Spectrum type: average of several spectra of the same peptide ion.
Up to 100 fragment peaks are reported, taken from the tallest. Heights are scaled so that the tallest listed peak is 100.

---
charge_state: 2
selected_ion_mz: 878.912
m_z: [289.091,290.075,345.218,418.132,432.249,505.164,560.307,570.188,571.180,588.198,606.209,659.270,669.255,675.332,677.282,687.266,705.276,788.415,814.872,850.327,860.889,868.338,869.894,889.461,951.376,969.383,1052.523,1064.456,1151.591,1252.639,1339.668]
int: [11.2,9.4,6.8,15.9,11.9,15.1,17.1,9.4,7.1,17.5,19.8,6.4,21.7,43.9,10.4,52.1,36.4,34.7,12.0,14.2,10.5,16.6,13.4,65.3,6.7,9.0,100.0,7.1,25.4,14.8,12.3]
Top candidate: GAC[Carbamidomethyl]ESTVYTLDQSGIR 99%
Modifications: carbamidomethylation on C3; Intensity explained: 92%
Fragment ions: 289.091 b3 | 290.075 int(C[Carbamidomethyl]E) | 345.218 y3 | 418.132 b4 | 432.249 y4 | 505.164 b5 | 560.307 y5 | 588.198 b6-H2O | 606.209 b6 | 675.332 y6 | 677.282 a7 | 687.266 b7-H2O | 705.276 b7 | 788.415 y7 | 814.872 y14 2+ | 850.327 b8-H2O | 868.338 b8 | 869.894 prec-H2O 2+ | 889.461 y8 | 951.376 b9-H2O | 969.383 b9 | 1052.523 y9 | 1064.456 b10-H2O | 1151.591 y10 | 1252.639 y11 | 1339.668 y12

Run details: The biological material was derived from Zea mays. Precursors were fragmented using CID.